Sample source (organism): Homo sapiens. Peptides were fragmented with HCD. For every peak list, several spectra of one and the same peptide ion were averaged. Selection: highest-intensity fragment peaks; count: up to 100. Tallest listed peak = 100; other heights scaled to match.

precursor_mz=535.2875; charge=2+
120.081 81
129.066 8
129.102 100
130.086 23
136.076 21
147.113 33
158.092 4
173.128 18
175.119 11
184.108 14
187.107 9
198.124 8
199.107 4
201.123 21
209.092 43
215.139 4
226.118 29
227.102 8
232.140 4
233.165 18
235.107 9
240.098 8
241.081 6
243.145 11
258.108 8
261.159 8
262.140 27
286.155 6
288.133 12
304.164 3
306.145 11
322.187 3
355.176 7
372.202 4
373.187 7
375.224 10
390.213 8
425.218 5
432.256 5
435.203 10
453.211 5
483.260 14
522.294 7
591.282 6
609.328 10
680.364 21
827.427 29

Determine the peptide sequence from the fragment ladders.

Precursor neutral mass is 1068.560 Da (m/z 535.2875, charge state 2+).

y ladder, read from the C-terminal end, beginning with water plus a proton (19.018):
y1 147.113: +128.095 = K
y2 262.140: +115.027 = D
y3 375.224: +113.084 = L/I
y4 522.294: +147.070 = F
y5 609.328: +87.034 = S
y6 680.364: +71.036 = A
y7 827.427: +147.063 = F
MH+ minus the last y ion: 242.14 = a gap consistent with E + L/I, or K + N

For the b series, read from the N-terminus and start from a proton (1.007):
b2 243.145: +242.138 = a gap consistent with E + L/I, or K + N
b3 390.213: +147.068 = F

Sequence with mass gaps: (242.138 Da)FASFLDK. Leu and Ile weigh the same, so both are written L.

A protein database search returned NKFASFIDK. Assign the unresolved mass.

242.138 Da is NK, whose residues add up to 242.138.
Calculated mass 1068.560 Da; observed 1068.560 Da.

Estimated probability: 99%
Ions assigned: 129.102: y1-H2O, 120.081: F immonium, 147.113: y1, 827.427: y7, 226.118: b2-NH3, 262.140: y2, 130.086: y1-NH3, 680.364: y6, 233.165: int FI-CO, 288.133: int FAS-H2O, 243.145: b2, 306.145: int FAS, 609.328: y5, 375.224: y3, 235.107: int SF, 390.213: b3, 261.159: int FI, 522.294: y4, 373.187: b3-NH3, 453.211: int FASF, 372.202: b3-H2O